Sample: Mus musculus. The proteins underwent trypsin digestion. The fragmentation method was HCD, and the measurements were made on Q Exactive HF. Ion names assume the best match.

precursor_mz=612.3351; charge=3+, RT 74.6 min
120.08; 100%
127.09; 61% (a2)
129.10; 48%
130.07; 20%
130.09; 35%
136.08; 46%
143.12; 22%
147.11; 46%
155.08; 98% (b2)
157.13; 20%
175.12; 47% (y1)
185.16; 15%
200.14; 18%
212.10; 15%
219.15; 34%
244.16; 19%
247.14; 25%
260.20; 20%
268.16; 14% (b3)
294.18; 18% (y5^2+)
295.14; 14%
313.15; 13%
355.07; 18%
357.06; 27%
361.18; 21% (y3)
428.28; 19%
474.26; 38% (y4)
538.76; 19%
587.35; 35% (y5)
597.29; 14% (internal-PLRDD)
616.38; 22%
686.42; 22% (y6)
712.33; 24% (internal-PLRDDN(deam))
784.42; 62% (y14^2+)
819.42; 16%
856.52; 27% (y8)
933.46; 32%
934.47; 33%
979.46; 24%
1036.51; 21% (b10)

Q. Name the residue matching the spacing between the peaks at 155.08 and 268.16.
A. Gap 113.08: leucine or isoleucine (L/I), residue mass 113.08.

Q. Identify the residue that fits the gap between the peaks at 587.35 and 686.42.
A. gap=99.07; residue=valine (V); residue mass=99.07

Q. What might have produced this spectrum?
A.
1. GPLPLRDDN(deam)GIVLLGER (confidence 95%)

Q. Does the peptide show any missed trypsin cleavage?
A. Count: 1. Location: after R6.

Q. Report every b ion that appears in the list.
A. b2, b3 and b10.

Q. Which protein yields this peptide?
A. Serine/threonine-protein kinase mTOR (Mtor, Q9JLN9), residues 1370 to 1386.

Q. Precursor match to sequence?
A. The calculated m/z equals 612.3389; accordingly, the error equals -6.2 ppm.